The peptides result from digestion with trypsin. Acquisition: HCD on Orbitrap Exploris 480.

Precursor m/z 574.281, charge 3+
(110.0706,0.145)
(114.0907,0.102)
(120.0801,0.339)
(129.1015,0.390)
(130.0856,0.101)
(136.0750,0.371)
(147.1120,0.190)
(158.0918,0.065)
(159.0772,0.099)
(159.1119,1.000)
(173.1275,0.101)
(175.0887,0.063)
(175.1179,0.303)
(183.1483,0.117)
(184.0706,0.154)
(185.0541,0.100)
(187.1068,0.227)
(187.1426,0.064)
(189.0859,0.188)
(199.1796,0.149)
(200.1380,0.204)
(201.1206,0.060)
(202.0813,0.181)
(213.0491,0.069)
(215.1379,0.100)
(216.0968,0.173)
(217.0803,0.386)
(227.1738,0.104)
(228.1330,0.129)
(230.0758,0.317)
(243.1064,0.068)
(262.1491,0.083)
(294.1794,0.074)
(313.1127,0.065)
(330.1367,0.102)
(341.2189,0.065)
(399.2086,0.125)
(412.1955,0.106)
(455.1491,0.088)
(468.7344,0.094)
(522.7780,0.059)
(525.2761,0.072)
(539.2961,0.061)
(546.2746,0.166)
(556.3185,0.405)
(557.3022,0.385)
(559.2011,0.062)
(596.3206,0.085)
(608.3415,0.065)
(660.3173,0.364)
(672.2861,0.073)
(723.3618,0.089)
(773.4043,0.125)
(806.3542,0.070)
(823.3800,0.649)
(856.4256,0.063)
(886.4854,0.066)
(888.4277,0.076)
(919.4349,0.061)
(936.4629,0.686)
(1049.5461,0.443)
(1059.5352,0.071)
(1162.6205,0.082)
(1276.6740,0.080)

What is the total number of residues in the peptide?
The peptide is 14 residues long.

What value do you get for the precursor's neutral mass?
1719.821 Da = 3 × (m/z − 1.00728).

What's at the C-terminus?
Arginine, R.

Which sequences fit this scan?
1) NDSQNIILYNFHSR - very high

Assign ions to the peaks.
175.1179 [y1 +R], 262.1491 [y2 +S], 399.2086 [y3 +H], 546.2746 [y4 +F], 660.3173 [y5 +N], 823.3800 [y6 +Y], 412.1955 [y6(2+)], 936.4629 [y7 +L], 468.7344 [y7(2+)], 1049.5461 [y8 +I], 525.2761 [y8(2+)], 1162.6205 [y9 +I], 1276.6740 [y10 +N], 230.0758 [b2 +ND], 672.2861 [b6], 158.0918 [y1-NH3], 806.3542 [y6-NH3], 919.4349 [y7-NH3], 213.0491 [b2-NH3], 202.0813 [a2], 199.1796 [II-CO internal], 200.1380 [NI-CO internal], 216.0968 [SQ internal], 227.1738 [II internal], 228.1330 [NI internal], 243.1064 [QN internal], 330.1367 [SQN internal], 341.2189 [NII internal], 110.0706 [imm H], 120.0801 [imm F], 136.0750 [imm Y]